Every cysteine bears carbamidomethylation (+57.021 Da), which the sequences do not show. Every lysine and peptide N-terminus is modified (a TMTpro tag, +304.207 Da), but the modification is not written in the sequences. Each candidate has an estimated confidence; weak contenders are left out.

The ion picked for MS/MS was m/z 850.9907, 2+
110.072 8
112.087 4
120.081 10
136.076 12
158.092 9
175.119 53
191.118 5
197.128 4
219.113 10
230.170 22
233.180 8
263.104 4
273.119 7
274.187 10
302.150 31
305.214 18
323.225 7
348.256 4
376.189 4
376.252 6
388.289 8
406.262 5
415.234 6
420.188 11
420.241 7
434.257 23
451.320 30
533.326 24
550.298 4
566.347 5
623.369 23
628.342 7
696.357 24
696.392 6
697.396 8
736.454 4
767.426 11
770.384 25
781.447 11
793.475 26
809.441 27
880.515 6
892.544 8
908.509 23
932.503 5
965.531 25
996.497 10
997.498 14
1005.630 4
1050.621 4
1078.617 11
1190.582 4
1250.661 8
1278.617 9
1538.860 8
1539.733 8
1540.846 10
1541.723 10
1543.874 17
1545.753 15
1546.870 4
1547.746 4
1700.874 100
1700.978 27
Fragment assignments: 305.21 intact tag, 376.19 int VM(diox)L, 406.26 a1+, 434.26 b1+, 451.32 y1+, 533.33 b2+, 566.35 y2+, 623.37 y3+, 696.36 b3+, 736.45 y4+, 781.45 a4+, 793.48 y5+, 809.44 b4+, 880.52 a5+, 892.54 y6+, 908.51 b5+, 965.53 b6+, 1005.63 y7+, 1050.62 a7+, 1078.62 b7+, 1250.66 b9+, 1700.98 precursor+
Best candidate: EVM(diox)LVGIGDK
Confidence in the match: 0.90
Close rivals: nothing close
Chemical formula: C62[13C]14H131N13[15N]4O23S
Calculated mass: 1699.9676 Da
Precursor mass error: -0.4 ppm
Share of listed intensity explained: 39%
Cleavages seen: 9 of 9
Taxon: Homo sapiens
Measured neutral mass: 1699.967 Da
Stretches of unproven order: none

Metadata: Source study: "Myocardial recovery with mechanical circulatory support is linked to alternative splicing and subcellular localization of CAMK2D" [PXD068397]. Sample origin: Homo sapiens. Proteolysis: trypsin. MS used: Q Exactive HF-X. Charge deconvolution was applied to those fragments whose charge was readable.